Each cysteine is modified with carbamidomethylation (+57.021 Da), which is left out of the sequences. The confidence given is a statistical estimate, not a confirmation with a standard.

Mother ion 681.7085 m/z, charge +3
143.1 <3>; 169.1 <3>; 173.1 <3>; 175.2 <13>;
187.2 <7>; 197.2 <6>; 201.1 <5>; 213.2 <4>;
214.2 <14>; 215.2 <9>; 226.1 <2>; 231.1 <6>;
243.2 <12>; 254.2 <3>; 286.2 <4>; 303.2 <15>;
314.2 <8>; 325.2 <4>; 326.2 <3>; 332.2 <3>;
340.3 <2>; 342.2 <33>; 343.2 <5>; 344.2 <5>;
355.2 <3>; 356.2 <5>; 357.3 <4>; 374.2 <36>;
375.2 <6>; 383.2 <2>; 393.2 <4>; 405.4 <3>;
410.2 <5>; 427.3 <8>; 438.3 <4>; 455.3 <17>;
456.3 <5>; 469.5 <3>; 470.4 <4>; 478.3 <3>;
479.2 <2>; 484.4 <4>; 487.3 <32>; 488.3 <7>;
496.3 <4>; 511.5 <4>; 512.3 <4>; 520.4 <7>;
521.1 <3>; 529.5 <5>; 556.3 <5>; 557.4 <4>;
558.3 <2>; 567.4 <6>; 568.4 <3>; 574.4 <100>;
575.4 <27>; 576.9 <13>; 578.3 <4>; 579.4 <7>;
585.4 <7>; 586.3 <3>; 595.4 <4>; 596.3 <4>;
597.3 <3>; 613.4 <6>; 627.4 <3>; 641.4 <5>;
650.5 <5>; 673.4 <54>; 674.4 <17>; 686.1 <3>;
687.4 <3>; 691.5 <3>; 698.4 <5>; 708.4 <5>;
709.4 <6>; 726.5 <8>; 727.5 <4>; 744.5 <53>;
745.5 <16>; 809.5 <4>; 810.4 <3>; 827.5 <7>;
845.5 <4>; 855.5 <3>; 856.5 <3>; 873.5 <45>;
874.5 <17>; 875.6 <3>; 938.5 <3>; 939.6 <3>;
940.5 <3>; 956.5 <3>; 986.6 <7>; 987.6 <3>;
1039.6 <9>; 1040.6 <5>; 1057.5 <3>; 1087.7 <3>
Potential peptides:
1. VNQIGTLTETLEAVSLAQR - high, 99%
Modified residues: none; Chemical formula: C87H151N25O31; Calculated mass: 2042.1008 Da; Error: +1.4 ppm; Backbone bonds with an ion: 16 of 18; Precursor neutral mass: 2042.104 Da
What each peak is:
y(1): 175.2
b(2)-NH3: 197.2
b(2): 214.2
y(2)-NH3: 286.2
y(2): 303.2
a(3): 314.2
b(3)-NH3: 325.2
b(3): 342.2
y(3)-H2O: 356.2
y(3): 374.2
y(3)+i: 375.2
a(4): 427.3
b(4)-NH3: 438.3
b(4): 455.3
b(4)+i: 456.3
y(4): 487.3
y(4)+i: 488.3
b(5): 512.3
y(5)-H2O: 556.3
y(5): 574.4
y(5)+i: 575.4
b(11)-H2O²⁺: 576.9
b(6)-H2O: 595.4
b(6): 613.4
y(6): 673.4
y(6)+i: 674.4
b(7)-H2O: 708.4
b(7)-NH3: 709.4
b(7) or y(7)-H2O: 726.5
y(7): 744.5
y(7)+i: 745.5
b(8)-H2O: 809.5
b(8): 827.5
y(8)-H2O: 855.5
y(8): 873.5
y(8)+i: 874.5
b(9): 956.5
y(9): 986.6
y(9)+i: 987.6
b(10)-H2O: 1039.6
b(10)-H2O+i: 1040.6
b(10): 1057.5
y(10): 1087.7

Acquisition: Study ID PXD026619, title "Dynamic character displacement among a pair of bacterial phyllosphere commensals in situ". The study's record names Rhizobium sp. Leaf68 and Sphingomonas sp. Leaf257. Proteins were digested with trypsin. These are HCD spectra acquired on Orbitrap Fusion. Low-resolution MS/MS; allow 0.5 m/z on fragment masses.